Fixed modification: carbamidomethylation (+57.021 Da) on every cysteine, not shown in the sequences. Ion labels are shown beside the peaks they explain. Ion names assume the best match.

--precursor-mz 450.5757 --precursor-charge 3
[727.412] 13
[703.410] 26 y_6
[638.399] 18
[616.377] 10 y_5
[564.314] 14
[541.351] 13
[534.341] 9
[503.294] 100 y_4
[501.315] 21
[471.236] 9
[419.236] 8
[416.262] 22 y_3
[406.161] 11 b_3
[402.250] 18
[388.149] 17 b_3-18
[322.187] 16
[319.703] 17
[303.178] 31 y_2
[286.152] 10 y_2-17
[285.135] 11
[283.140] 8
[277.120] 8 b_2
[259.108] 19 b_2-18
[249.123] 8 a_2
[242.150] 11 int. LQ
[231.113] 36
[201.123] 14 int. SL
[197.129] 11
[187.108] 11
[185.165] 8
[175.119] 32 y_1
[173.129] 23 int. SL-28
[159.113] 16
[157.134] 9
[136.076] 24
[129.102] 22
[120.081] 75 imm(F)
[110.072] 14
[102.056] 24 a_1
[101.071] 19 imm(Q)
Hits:
1. EFELQSLSLQR [confident, 99%]
Formula: C59H96N16O20
Precursor mass error: +4.9 ppm
Intensity explained: 58%
Bonds covered: 8 of 10
Source protein: Microtubule cross-linking factor 2 (MTCL2, O94964)
Location: 874-884
Species: Homo sapiens
Stretches of unproven order: E1-F2, L4-Q5

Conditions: This one is from Homo sapiens. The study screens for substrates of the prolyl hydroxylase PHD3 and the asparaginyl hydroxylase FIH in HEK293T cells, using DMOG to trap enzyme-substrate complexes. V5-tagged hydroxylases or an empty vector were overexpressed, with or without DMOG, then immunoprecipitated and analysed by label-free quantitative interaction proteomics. The sample: strain: HEK293T; medium: DMEM with 10% fetal calf serum and 2 mM glutamine; method: Q Exactive, HCD, label-free. The digest was prepared with trypsin. The spectra were recorded with HCD fragmentation.